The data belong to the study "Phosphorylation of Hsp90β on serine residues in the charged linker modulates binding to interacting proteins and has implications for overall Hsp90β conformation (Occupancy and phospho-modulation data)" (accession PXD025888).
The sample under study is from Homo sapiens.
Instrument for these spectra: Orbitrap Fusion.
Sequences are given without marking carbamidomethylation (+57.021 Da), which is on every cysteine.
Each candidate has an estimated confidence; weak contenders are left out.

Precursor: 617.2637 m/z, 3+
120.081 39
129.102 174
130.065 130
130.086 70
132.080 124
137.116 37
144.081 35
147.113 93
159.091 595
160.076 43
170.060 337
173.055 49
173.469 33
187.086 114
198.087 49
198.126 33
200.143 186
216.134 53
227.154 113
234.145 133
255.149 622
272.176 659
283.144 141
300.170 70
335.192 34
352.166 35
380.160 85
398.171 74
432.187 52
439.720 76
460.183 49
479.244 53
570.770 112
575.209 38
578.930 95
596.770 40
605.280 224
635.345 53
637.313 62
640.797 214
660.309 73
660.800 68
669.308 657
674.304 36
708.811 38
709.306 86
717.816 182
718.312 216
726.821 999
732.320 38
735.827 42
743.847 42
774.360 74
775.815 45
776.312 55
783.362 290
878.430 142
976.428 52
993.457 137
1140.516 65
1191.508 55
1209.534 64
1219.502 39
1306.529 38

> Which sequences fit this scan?
WLDGAS(+79.97)FDNERGSTSK
Conf.: 99%

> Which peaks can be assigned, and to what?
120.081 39 F immonium
129.102 174 y1-H2O
130.065 130 ?
130.086 70 y1-NH3
132.080 124 ?
137.116 37 ?
144.081 35 ?
147.113 93 y1
159.091 595 W immonium
160.076 43 ?
170.060 337 ?
173.055 49 int(DG)
173.469 33 ?
187.086 114 ?
198.087 49 ?
198.126 33 ?
200.143 186 ?
216.134 53 y2-H2O
227.154 113 ?
234.145 133 y2
255.149 622 ?
272.176 659 a2
283.144 141 ?
300.170 70 b2
335.192 34 y3
352.166 35 ?
380.160 85 ?
398.171 74 ?
432.187 52 ?
439.720 76 y8²⁺
460.183 49 ?
479.244 53 y5
570.770 112 y10²⁺
575.209 38 ?
578.930 95 ?
596.770 40 ?
605.280 224 y11-H3PO4²⁺
635.345 53 y6
637.313 62 ?
640.797 214 y12-H3PO4²⁺
660.309 73 ?
660.800 68 ?
669.308 657 y13-H3PO4²⁺
674.304 36 ?
708.811 38 ?
709.306 86 b13-H3PO4²⁺
717.816 182 ?
718.312 216 ?
726.821 999 y14-H3PO4²⁺
732.320 38 ?
735.827 42 ?
743.847 42 ?
774.360 74 ?
775.815 45 y14²⁺
776.312 55 y14²⁺ 13C
783.362 290 y15-H3PO4²⁺
878.430 142 y8
976.428 52 y9-NH3
993.457 137 y9
1140.516 65 y10
1191.508 55 ?
1209.534 64 ?
1219.502 39 ?
1306.529 38 ?

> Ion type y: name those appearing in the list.
y1, y2, y3, y5, y6, y8, y9, y10 and y14.

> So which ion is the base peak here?
That's y14-H3PO4²⁺ at m/z 726.821, in other words the last 14 residues (DGASFDNERGSTSK), charge 2+ after loss of phosphoric acid.

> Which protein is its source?
E3 ubiquitin-protein ligase UBR5 (UBR5, O95071), residues 322 to 337.

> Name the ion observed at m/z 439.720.
m/z 439.720 is identified as y8²⁺, representing the last 8 residues (NERGSTSK), charge 2+.